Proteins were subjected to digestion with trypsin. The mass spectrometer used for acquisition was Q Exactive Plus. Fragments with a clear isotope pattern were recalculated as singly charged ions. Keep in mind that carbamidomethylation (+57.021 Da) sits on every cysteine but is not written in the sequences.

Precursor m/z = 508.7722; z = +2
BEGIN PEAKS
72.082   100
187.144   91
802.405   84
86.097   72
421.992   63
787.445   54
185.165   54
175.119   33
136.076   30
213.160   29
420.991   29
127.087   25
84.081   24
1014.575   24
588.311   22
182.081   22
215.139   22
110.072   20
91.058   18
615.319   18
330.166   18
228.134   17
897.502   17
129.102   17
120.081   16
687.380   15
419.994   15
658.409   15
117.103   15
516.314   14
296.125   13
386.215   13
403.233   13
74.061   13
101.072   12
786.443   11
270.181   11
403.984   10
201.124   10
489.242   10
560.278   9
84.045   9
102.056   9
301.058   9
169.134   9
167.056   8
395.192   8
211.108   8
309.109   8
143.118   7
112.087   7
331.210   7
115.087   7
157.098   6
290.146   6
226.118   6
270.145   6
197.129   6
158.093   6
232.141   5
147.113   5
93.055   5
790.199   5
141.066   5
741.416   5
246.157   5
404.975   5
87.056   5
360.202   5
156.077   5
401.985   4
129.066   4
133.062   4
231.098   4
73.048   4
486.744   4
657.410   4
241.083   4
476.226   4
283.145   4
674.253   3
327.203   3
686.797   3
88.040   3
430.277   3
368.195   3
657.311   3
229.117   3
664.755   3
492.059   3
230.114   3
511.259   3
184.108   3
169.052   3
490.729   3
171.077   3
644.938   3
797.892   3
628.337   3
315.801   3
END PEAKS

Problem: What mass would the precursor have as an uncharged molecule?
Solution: Result 1015.530 Da; calc: (m/z − 1.00728) × 2.

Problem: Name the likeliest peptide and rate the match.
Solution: TLDVVEANR
How sure: 0.99

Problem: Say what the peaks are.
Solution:
72.082  immonium V
74.061  a1
84.045  immonium E-H2O
86.097  immonium L/I
87.056  immonium N
88.040  immonium D
102.056  immonium E
112.087  immonium R-NH3
158.093  y1-NH3
175.119  y1
187.144  a2
197.129  b2-H2O
215.139  b2
330.166  b3
360.202  y3
489.242  y4
588.311  y5
687.380  y6
802.405  y7

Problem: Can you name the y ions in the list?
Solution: y1, y3, y4, y5, y6 and y7.

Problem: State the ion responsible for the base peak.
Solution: What appears at m/z 72.082 is immonium V, namely the immonium ion of valine.